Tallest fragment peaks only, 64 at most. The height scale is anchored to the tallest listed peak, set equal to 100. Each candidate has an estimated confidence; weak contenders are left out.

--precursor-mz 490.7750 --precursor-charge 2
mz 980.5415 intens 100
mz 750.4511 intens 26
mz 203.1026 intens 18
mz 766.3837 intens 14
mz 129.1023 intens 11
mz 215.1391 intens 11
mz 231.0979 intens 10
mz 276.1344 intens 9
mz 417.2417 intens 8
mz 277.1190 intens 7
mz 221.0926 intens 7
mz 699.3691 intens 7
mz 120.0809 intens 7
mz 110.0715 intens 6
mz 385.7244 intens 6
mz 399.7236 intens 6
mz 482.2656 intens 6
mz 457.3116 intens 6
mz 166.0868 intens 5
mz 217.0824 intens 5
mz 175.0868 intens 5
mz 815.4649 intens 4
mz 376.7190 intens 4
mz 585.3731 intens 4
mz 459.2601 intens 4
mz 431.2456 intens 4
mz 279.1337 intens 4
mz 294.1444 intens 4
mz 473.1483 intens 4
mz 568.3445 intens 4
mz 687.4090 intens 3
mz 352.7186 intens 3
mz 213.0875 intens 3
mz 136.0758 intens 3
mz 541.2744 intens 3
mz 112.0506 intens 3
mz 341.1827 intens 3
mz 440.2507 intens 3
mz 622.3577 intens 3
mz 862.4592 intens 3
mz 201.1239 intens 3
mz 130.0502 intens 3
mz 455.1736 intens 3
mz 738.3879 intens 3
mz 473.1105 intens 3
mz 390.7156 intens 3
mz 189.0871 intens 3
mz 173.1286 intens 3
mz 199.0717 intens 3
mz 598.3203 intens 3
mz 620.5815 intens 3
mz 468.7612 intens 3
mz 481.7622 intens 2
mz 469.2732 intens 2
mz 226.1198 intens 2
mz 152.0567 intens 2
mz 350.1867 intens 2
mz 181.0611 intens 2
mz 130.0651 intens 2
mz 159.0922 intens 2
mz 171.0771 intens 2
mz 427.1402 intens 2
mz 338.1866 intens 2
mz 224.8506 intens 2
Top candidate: TEKKTVQF
Confidence: 0.99
Mods: none
Formula: C44H73N11O14
Calculated mass: 979.5338 Da
Error: +1.6 ppm
Explained intensity: 57%
Cleavages seen: 5 of 7
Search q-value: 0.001
Source protein: Signal transducing adapter molecule 1 (STAM, Q92783)
Position in protein: 277-284
Observed mass: 979.535 Da
Residues whose order the peaks leave open: K4-V6
Annotated peaks:
mz 980.5415 intens 100 = parent
mz 750.4511 intens 26 = y6
mz 203.1026 intens 18 = a2
mz 766.3837 intens 14 = none
mz 129.1023 intens 11 = none
mz 215.1391 intens 11 = none
mz 231.0979 intens 10 = b2
mz 276.1344 intens 9 = y2-H2O
mz 417.2417 intens 8 = none
mz 277.1190 intens 7 = y2-NH3
mz 221.0926 intens 7 = none
mz 699.3691 intens 7 = none
mz 120.0809 intens 7 = F immonium
mz 110.0715 intens 6 = none
mz 385.7244 intens 6 = none
mz 399.7236 intens 6 = b7-NH3++
mz 482.2656 intens 6 = parent-NH3++
mz 457.3116 intens 6 = internal KKTV
mz 166.0868 intens 5 = y1
mz 217.0824 intens 5 = none
mz 175.0868 intens 5 = none
mz 815.4649 intens 4 = b7
mz 376.7190 intens 4 = none
mz 585.3731 intens 4 = none
mz 459.2601 intens 4 = none
mz 431.2456 intens 4 = y7-H2O++
mz 279.1337 intens 4 = none
mz 294.1444 intens 4 = y2
mz 473.1483 intens 4 = none
mz 568.3445 intens 4 = none
mz 687.4090 intens 3 = b6
mz 352.7186 intens 3 = none
mz 213.0875 intens 3 = b2-H2O
mz 136.0758 intens 3 = none
mz 541.2744 intens 3 = none
mz 112.0506 intens 3 = none
mz 341.1827 intens 3 = b3-H2O
mz 440.2507 intens 3 = y7++
mz 622.3577 intens 3 = y5
mz 862.4592 intens 3 = none
mz 201.1239 intens 3 = none
mz 130.0502 intens 3 = none
mz 455.1736 intens 3 = none
mz 738.3879 intens 3 = none
mz 473.1105 intens 3 = none
mz 390.7156 intens 3 = none
mz 189.0871 intens 3 = none
mz 173.1286 intens 3 = none
mz 199.0717 intens 3 = none
mz 598.3203 intens 3 = none
mz 620.5815 intens 3 = none
mz 468.7612 intens 3 = none
mz 481.7622 intens 2 = none
mz 469.2732 intens 2 = b4-H2O
mz 226.1198 intens 2 = none
mz 152.0567 intens 2 = none
mz 350.1867 intens 2 = none
mz 181.0611 intens 2 = none
mz 130.0651 intens 2 = none
mz 159.0922 intens 2 = none
mz 171.0771 intens 2 = none
mz 427.1402 intens 2 = none
mz 338.1866 intens 2 = none
mz 224.8506 intens 2 = none

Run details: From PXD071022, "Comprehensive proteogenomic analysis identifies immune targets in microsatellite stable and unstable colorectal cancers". Taxonomy: Homo sapiens. Experimental condition: material: primary tumor tissue (large intestine); clinical group: colorectal adenocarcinoma; extract: HLA class I peptides (W6/32 immunoprecipitation). The spectra come from peptides that were not subjected to protease digestion. Data acquired on Orbitrap Ascend.